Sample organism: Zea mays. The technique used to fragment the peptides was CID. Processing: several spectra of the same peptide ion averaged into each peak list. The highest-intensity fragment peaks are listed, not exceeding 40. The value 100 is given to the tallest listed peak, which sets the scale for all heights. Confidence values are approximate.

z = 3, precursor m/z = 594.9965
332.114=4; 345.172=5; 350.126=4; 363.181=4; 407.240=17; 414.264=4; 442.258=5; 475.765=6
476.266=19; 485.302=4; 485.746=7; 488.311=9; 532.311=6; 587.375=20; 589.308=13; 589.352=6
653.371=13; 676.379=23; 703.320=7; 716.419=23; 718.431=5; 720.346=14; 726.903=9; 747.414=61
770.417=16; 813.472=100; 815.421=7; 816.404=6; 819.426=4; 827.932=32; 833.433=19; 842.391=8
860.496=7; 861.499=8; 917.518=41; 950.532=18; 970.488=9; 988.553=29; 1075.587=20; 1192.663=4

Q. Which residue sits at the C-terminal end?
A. That is arginine (R).

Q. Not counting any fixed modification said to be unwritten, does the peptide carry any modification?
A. No, nothing to report.

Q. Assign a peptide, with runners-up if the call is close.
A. {"KDSFLELHPEVSLLR": 0.99}

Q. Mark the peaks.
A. 332.11 is int. DSF-H2O, 350.13 is int. DSF, 407.24 is y7++, 475.77 is y8++, 485.75 is b8++, 488.31 is y4+, 532.31 is y9++, 587.38 is y5+, 589.31 is precursor-NH3+++, 653.37 is y11++, 703.32 is b6-NH3+, 716.42 is y6+, 720.35 is b6+, 726.90 is y12++, 770.42 is y13++, 813.47 is y7+, 815.42 is b7-H2O+, 816.40 is b7-NH3+, 819.43 is y14-NH3++, 827.93 is y14++, 833.43 is b7+, 950.53 is y8+, 970.49 is b8+, 1192.66 is y10+